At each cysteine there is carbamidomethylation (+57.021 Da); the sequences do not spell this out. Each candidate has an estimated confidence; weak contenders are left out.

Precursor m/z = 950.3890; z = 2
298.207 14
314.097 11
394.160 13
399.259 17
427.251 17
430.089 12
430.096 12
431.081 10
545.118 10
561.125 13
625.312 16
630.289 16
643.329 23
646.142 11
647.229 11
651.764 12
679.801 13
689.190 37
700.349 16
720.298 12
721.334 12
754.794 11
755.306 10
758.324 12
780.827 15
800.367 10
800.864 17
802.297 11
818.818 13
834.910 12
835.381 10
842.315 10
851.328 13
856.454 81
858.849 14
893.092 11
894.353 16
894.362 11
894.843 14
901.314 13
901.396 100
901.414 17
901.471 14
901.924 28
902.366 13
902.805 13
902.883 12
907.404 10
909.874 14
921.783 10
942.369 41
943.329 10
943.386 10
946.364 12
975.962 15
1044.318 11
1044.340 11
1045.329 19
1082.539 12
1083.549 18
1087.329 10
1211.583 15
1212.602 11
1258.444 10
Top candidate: IALESEGRPEEQMES(ph)D
Chance of being right: 99%
Modifications: phosphorylation on S15 | Theoretical neutral mass: 1898.7605 Da | Error: +1.5 ppm | Share of listed intensity explained: 40% | Cleavages seen: 10 of 15 | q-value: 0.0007 | From protein: Sequestosome-1 (SQSTM1, Q13501) | Precursor neutral mass: 1898.763 Da | Residues whose order the peaks leave open: I1-L3, S5-E6, P9-E10, S15-D16
What each peak is:
298.207	b3
399.259	a4
427.251	b4
430.089	y3
561.125	y4
625.312	b6-H2O
643.329	b6
689.190	y5
700.349	b7
800.367	b14^2+
800.864	b14^2+ iso1
856.454	b8
901.396	precursor-H3PO4^2+
946.364	y8-H3PO4
1044.318	y8
1082.539	b10
1211.583	b11

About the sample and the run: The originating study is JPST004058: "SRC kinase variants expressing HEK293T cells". The sample material stems from Homo sapiens. Sample details: strain: HEK293T; material: cell lysate; extract: TiO2 phosphopeptide enrichment. Proteins were proteolysed with trypsin.